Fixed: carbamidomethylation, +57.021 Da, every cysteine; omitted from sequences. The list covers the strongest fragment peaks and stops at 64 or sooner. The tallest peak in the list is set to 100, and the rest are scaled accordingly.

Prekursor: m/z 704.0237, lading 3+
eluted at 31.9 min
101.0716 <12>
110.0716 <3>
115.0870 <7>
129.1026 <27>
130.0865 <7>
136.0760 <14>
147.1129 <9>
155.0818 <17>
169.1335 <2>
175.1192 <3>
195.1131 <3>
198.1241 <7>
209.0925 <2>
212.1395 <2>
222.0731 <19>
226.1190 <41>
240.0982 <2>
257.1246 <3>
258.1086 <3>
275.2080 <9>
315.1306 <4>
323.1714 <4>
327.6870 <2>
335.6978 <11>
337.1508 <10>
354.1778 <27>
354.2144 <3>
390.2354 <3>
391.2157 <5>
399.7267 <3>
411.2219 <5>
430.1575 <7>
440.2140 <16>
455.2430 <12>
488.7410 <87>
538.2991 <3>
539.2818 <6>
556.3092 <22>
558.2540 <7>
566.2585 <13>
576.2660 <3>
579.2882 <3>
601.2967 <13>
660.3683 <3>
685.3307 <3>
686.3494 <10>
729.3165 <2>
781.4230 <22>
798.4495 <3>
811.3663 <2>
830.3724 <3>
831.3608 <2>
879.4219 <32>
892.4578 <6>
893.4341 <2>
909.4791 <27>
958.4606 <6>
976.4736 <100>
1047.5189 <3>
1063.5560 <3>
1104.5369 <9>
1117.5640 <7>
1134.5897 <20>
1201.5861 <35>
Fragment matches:
ion	m/z
y1	147.1129
y3	411.2219
y7	879.4219
y7²⁺	440.2140
y8	976.4736
y8²⁺	488.7410
y9	1047.5189
y10	1104.5369
y11	1201.5861
y11²⁺	601.2967
b5	556.3092
b7	781.4230
b7²⁺	391.2157
b8	909.4791
b8²⁺	455.2430
b10	1063.5560
b11	1134.5897
y1-H2O	129.1026
y1-NH3	130.0865
y8-H2O	958.4606
b5-H2O	538.2991
b5-NH3	539.2818
b8-NH3	892.4578
b11-NH3	1117.5640
internal PG	155.0818
internal PP	195.1131
internal PQ-CO	198.1241
internal PQ	226.1190
internal QQ	257.1246
internal QQ(deam)	258.1086
internal GQQ(deam)	315.1306
internal PPQ	323.1714
internal PQQ	354.1778
internal PPQQD	566.2585
internal PQQPGA	579.2882
internal PPQQDY	729.3165
Q immonium	101.0716
Y immonium	136.0760
Suggested sequence: KIGQQ(deam)PQQPGAPPQQDYTK (prob. 0.55); else KIGQ(deam)QPQQPGAPPQQDYTK (prob. 0.45)
Observed mass: 2109.049 Da

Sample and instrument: The sample is from Homo sapiens. Digestion: trypsin. Dissociation method: HCD.